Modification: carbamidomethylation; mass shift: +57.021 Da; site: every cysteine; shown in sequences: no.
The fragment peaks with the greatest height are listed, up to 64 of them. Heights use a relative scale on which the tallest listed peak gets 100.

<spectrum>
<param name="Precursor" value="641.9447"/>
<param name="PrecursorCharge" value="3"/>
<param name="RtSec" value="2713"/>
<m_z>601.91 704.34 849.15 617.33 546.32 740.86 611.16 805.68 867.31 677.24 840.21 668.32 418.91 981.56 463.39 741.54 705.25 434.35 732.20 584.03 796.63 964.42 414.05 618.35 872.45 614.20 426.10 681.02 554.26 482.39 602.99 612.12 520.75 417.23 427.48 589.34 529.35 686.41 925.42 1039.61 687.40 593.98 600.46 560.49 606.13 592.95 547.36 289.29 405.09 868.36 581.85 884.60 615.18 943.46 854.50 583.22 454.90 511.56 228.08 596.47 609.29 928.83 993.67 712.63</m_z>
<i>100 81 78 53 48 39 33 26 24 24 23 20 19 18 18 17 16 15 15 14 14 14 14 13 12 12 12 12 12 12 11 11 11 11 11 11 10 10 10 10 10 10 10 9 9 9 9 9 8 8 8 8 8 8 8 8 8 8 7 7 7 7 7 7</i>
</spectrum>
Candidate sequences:
1. [+27.9949]-QASEQNWANYSAEQNR | 75%
2. QAS[+27.9949]EQNWANYSAEQNR | 5%
The doubt is over which residue is modified.
Neutral mass: 1922.812 Da
Interpreted peaks (best match):
m/z 228.08: b2
m/z 289.29: y2
m/z 417.23: y3
m/z 434.35: y7++
m/z 463.39: b8-H2O++
m/z 529.35: b9++ or y4-NH3
m/z 546.32: y4
m/z 547.36: y4 isotope
m/z 554.26: b5-H2O
m/z 601.91: b10-H2O++
m/z 611.16: b10++
m/z 617.33: y5
m/z 618.35: y5 isotope
m/z 681.02: b12-H2O++
m/z 686.41: b6 or y6-H2O
m/z 704.34: y6
m/z 705.25: y6 isotope
m/z 740.86: y12++
m/z 805.68: y13++
m/z 849.15: y14++
m/z 854.50: b7-H2O
m/z 867.31: y7
m/z 868.36: y7 isotope
m/z 872.45: b7
m/z 884.60: y15++
m/z 925.42: b8-H2O
m/z 943.46: b8
m/z 964.42: y8-NH3
m/z 981.56: y8

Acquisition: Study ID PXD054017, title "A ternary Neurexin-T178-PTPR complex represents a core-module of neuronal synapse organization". Organisms in this study: Mus musculus and Rattus norvegicus. Sample details: material: brain membrane fraction; treatment: affinity purification with anti-XKR6; method: Orbitrap Elite, CID top10. The proteins underwent trypsin digestion. Fragment tolerance: 0.5 m/z.